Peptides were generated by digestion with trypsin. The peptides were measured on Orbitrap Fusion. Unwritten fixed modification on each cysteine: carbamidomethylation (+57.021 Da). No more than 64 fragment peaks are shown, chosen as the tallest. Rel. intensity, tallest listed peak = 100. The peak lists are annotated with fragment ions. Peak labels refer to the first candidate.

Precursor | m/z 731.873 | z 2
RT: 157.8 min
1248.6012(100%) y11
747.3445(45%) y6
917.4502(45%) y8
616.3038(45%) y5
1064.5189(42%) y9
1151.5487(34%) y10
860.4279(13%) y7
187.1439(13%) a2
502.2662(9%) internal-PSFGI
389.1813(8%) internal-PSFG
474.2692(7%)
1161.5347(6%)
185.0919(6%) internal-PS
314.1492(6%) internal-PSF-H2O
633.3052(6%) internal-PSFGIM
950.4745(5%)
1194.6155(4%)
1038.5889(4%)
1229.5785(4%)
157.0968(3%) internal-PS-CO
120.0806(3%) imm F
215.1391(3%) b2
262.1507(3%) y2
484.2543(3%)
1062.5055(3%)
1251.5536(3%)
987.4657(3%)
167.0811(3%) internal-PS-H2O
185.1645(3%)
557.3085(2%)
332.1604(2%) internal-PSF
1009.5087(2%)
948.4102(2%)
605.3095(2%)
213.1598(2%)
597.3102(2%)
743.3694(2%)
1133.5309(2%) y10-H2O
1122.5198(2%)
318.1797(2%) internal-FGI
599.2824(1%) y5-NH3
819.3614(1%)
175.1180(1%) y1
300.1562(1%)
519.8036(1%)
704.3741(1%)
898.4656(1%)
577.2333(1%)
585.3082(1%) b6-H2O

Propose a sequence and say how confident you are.
TIPSFGIMPQESR
Posterior probability: 0.99
Runners-up: none found

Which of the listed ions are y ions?
y1, y2, y5, y6, y7, y8, y9, y10 and y11.

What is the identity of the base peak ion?
m/z 1248.6012 represents y11, namely the last 11 residues (PSFGIMPQESR), charge 1+.